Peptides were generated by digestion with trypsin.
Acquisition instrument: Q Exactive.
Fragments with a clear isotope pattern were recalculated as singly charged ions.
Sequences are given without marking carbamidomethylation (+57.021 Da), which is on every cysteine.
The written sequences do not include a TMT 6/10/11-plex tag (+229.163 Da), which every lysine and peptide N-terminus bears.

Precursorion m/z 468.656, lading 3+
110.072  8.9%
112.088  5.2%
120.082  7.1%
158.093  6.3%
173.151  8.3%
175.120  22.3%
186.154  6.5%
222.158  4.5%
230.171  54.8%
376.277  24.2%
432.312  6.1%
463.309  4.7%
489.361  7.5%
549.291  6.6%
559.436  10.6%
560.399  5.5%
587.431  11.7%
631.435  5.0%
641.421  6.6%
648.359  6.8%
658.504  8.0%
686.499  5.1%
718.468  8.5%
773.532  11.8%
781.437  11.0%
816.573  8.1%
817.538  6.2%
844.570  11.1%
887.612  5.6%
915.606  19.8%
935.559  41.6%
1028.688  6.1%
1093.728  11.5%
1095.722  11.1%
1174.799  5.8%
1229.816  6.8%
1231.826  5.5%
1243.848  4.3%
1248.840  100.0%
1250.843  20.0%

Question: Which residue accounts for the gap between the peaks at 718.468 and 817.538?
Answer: Peak-to-peak difference 99.070; matches valine (V), residue mass 99.068.

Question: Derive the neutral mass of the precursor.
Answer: 1402.946 Da, which is the difference m/z − 1.00728 multiplied by 3.

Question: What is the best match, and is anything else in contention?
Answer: KVSAALK
Assignment confidence: very high, 99%
Competing matches: none found

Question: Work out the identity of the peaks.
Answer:
cleaved tag: 230.17
y1: 376.28
y2: 489.36
a1: 559.44
y3: 560.40
b1: 587.43
y4: 631.44
a2: 658.50
b2: 686.50
y5: 718.47
b3: 773.53
a4: 816.57
y6: 817.54
b4: 844.57
a5: 887.61
b5: 915.61
b6: 1028.69

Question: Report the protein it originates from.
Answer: Dihydroxy-acid dehydratase (ilvD, Q0K4J3), residues 591 to 597.

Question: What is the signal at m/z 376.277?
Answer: The peak at m/z 376.277 is the ion y1, which here means the last residue (K), charge 1+.